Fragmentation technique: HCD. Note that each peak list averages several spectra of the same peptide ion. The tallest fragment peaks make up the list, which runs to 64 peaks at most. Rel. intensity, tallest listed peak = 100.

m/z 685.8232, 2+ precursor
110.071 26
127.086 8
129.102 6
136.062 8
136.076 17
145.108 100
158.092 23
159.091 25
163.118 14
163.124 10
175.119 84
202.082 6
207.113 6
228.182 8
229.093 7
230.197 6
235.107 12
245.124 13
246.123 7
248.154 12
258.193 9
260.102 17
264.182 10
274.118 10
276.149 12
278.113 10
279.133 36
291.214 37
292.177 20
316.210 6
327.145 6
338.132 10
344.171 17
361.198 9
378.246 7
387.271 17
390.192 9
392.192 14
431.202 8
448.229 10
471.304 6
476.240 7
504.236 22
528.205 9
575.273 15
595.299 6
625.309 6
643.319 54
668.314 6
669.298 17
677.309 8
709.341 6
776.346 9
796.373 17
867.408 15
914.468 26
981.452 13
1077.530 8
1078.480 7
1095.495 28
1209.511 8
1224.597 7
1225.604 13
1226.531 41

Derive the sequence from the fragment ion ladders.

Precursor m/z 685.8232, charge 2+, neutral mass 1369.632 Da.

y series, read from the C-terminus, beginning at water plus a proton (19.018):
y1 175.119: +156.101 = R
y2 361.198: +186.079 = W
y3 448.229: +87.031 = S
y4 595.299: +147.070 = F
y5 709.341: +114.042 = N
y6 796.373: +87.032 = S
y7 867.408: +71.035 = A
y8 981.452: +114.044 = N
y9 1095.495: +114.043 = N
Delta (MH+ - last y): 275.14 = M with the terminal +144.10

b series, read from the N-terminus, beginning at a proton (1.007):
b1 276.149: +275.142 = M with the terminal +144.10
b2 390.192: +114.043 = N
b3 504.236: +114.044 = N
b4 575.273: +71.037 = A
b6 776.346: +201.073 = a mass that would fit N + S

Answer: the peptide is [+144.1021]-MNNASNFSWR, with calculated mass 1369.632 Da.

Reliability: 99%
Fragment ions: 145.108 tag ion, 158.092 y1-NH3, 159.091 W immonium, 175.119 y1, 248.154 a1, 276.149 b1, 344.171 y2-NH3, 361.198 y2, 390.192 b2, 431.202 y3-NH3, 448.229 y3, 476.240 a3, 504.236 b3, 575.273 b4, 595.299 y4, 677.309 precursor-NH3++, 709.341 y5, 776.346 b6, 796.373 y6, 867.408 y7, 981.452 y8, 1095.495 y9